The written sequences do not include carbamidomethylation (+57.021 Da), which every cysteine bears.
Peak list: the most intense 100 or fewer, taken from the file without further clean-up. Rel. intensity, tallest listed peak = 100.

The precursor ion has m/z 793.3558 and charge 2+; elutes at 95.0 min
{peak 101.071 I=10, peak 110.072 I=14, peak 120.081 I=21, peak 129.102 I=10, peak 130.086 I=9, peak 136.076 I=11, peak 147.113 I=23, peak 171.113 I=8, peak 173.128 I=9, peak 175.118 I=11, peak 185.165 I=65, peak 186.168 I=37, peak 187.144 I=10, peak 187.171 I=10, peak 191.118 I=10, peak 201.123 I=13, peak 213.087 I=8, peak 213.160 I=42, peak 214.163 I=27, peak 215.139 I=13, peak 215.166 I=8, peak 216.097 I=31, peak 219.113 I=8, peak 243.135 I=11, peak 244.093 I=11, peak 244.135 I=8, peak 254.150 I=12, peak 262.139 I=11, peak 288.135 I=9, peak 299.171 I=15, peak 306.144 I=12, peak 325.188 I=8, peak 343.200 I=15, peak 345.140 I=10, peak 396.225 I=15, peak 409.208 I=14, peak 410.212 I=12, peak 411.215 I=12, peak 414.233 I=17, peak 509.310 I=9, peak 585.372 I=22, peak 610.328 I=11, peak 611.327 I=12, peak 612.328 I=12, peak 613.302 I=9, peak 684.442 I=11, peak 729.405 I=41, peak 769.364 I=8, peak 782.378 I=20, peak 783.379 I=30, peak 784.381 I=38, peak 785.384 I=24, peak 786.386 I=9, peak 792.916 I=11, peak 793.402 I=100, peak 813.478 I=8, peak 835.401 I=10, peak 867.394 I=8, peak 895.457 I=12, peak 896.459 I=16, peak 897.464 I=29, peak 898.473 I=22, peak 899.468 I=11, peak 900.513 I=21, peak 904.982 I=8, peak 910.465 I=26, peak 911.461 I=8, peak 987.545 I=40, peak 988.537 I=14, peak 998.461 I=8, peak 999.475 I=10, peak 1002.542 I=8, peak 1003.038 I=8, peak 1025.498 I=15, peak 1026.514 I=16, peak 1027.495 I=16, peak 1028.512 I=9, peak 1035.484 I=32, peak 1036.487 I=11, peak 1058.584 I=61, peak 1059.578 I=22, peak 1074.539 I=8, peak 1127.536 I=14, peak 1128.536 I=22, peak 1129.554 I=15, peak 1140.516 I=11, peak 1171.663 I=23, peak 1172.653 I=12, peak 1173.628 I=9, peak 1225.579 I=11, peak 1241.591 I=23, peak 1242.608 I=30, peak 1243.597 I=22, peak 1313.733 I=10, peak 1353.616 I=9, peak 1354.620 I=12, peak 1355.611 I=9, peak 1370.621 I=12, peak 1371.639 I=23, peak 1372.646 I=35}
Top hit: TNETDDPFENYLK (prob. 90%)
PTMs: none
Chemical formula: C69H100N16O27
Backbone bonds with an ion: 6 of 12
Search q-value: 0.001
Annotated peaks:
  216.097 b2
  910.465 y7
  147.113 y1
  120.081 imm F
  1025.498 y8
  1370.621 y11
  136.076 imm Y
  1140.516 y9
  129.102 y1-H2O
  345.140 b3
  130.086 y1-NH3
  911.461 y7 13C
Another precursor seems to contribute: ATVAAIASSEVPTVIR (2+), giving y1 175.118, b5 414.233, y5 585.372, y6 684.442, y7 813.478, y8 900.513, y9 987.545, y10 1058.584, y11 1171.663, y13 1313.733

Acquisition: Peptides were produced with trypsin as the protease. Fragmented by HCD.